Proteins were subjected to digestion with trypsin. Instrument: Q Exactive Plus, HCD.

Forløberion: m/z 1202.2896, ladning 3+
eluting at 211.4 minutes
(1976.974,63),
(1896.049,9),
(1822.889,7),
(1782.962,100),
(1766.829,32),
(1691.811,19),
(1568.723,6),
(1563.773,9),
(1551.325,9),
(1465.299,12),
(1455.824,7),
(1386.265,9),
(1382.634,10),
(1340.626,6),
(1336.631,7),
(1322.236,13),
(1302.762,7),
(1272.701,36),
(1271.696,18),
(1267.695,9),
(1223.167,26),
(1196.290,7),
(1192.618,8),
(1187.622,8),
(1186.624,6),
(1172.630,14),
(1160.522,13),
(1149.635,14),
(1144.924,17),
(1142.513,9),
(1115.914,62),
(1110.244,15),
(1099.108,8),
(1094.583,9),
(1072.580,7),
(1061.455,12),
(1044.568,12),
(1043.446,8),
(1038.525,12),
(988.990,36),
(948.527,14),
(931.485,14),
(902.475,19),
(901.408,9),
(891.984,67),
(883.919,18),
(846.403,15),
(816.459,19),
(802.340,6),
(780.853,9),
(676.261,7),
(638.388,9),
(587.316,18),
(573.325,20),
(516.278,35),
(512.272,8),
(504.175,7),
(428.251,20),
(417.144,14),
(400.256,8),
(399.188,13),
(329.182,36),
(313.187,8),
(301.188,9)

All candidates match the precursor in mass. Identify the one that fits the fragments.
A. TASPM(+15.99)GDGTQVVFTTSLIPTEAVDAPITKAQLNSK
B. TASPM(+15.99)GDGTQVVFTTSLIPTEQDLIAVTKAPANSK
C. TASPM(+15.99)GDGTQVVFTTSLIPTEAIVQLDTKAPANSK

C, TASPM(+15.99)GDGTQVVFTTSLIPTEAIVQLDTKAPANSK.

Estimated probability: 0.99
Peak labels: 301.188 TKA internal; 329.182 TQV internal; 399.188 PTEA internal; 417.144 PM(+15.99)GD internal; 428.251 TQVV internal; 512.272 PTEAI internal; 516.278 y5; 587.316 y6; 676.261 b7; 816.459 y8; 891.984 y17(2+); 931.485 y9; 948.527 y18(2+); 1043.446 b11-18; 1044.568 y10; 1061.455 b11; 1099.108 y21(2+); 1115.914 y32(3+); 1142.513 b12-18; 1144.924 y33(3+); 1149.635 y22(2+); 1160.522 b12; 1172.630 y11; 1196.290 parent-18(3+); 1223.167 y23(2+); 1271.696 y12; 1272.701 y24(2+); 1322.236 y25(2+); 1386.265 y26(2+); 1455.824 y14; 1465.299 y28(2+); 1551.325 y30(2+); 1691.811 b17-18; 1782.962 y17; 1822.889 b18; 1896.049 y18